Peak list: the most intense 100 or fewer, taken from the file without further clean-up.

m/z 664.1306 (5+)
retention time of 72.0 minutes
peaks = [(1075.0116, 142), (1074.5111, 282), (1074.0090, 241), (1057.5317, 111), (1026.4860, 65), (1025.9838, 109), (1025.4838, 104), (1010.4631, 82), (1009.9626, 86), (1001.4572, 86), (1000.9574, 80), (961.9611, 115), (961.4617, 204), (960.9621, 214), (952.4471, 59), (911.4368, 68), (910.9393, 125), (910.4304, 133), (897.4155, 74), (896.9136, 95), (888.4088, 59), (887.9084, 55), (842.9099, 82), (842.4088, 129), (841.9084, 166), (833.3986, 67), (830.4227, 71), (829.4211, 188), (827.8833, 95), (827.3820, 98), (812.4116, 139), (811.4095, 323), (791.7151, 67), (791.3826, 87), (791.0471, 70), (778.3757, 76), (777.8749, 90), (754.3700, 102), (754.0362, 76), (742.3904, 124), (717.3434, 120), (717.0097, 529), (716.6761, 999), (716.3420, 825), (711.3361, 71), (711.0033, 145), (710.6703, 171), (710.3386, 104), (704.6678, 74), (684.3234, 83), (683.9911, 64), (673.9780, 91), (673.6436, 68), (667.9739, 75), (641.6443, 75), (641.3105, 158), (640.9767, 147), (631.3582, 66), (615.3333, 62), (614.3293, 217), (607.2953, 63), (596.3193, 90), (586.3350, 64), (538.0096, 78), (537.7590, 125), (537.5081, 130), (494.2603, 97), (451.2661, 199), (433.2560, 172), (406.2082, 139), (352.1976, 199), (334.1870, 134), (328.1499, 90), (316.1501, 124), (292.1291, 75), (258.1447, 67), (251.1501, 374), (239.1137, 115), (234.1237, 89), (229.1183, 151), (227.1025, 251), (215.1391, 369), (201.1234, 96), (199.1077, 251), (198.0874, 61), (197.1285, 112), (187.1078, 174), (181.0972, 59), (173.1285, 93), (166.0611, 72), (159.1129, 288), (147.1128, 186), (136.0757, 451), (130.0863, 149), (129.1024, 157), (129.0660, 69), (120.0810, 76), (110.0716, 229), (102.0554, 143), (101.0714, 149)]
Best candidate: LHTVYQSVELPETHQMLRQTC(+57.02)RDFAEK
Certainty: 99%
PTMs: carbamidomethylation on C21
Molecular formula: C143H226N42O45S2
Calculated mass: 3315.6129 Da
Mass error: +1.1 ppm
Intensity explained: 79%
Bonds covered: 15 of 26
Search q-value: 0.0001
Source protein: Short-chain specific acyl-CoA dehydrogenase, mitochondrial (Acads, Q07417)
Position in protein: 25-51
Annotated peaks:
| m/z | ion |
|---|---|
| 147.1128 | y1 +K |
| 494.2603 | y4 +FAE |
| 777.8749 | y12^2 |
| 841.9084 | y13^2 +Q |
| 910.4304 | y14^2 +H |
| 607.2953 | y14^3 |
| 960.9621 | y15^2 +T |
| 640.9767 | y15^3 |
| 1025.4838 | y16^2 +E |
| 683.9911 | y16^3 |
| 1074.0090 | y17^2 +P |
| 716.3420 | y17^3 |
| 754.0362 | y18^3 +L |
| 251.1501 | b2 +LH |
| 352.1976 | b3 +T |
| 451.2661 | b4 +V |
| 614.3293 | b5 +Y |
| 742.3904 | b6 +Q |
| 829.4211 | b7 +S |
| 1057.5317 | b9 +VE |
| 129.1024 | y1-H2O |
| 130.0863 | y1-NH3 |
| 258.1447 | y2-H2O |
| 833.3986 | y13-NH3^2 |
| 952.4471 | y15-NH3^2 |
| 334.1870 | b3-H2O |
| 433.2560 | b4-H2O |
| 596.3193 | b5-H2O |
| 811.4095 | b7-H2O |
| 406.2082 | b7-H2O^2 |
| 586.3350 | a5 |
| 159.1129 | int(SV-CO) |
| 173.1285 | int(TV-CO) |
| 187.1078 | int(SV) |
| 199.1077 | int(PE-CO) |
| 201.1234 | int(TV) |
| 227.1025 | int(PE) |
| 229.1183 | int(VE) |
| 239.1137 | int(HT) |
| 292.1291 | int(YQ) |
| 316.1501 | int(SVE) |
| 328.1499 | int(PET) |
| 101.0714 | imm Q |
| 102.0554 | imm E |
| 110.0716 | imm H |
| 120.0810 | imm F |
| 136.0757 | imm Y |
| 615.3333 | b5+i |
| 641.3105 | y15^3+i |
| 641.6443 | y15^3+2i |
| 684.3234 | y16^3+i |
| 716.6761 | y17^3+i |
| 717.0097 | y17^3+2i |
| 717.3434 | y17^3+3i |
| 754.3700 | y18^3+i |
| 778.3757 | y12^2+i |
| 812.4116 | b7-H2O+i |
| 830.4227 | b7+i |
| 842.4088 | y13^2+i |
| 842.9099 | y13^2+2i |
| 910.9393 | y14^2+i |
| 911.4368 | y14^2+2i |
| 961.4617 | y15^2+i |
| 961.9611 | y15^2+2i |
| 1025.9838 | y16^2+i |
| 1026.4860 | y16^2+2i |
| 1074.5111 | y17^2+i |
| 1075.0116 | y17^2+2i |

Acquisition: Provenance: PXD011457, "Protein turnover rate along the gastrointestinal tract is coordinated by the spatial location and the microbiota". Sampled organism(s): Mus musculus. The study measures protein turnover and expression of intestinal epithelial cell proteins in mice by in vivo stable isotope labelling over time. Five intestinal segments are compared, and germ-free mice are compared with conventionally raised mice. Sample conditions: fraction: SAX fraction pH 3. The proteins were cleaved with trypsin. Fragmentation: HCD.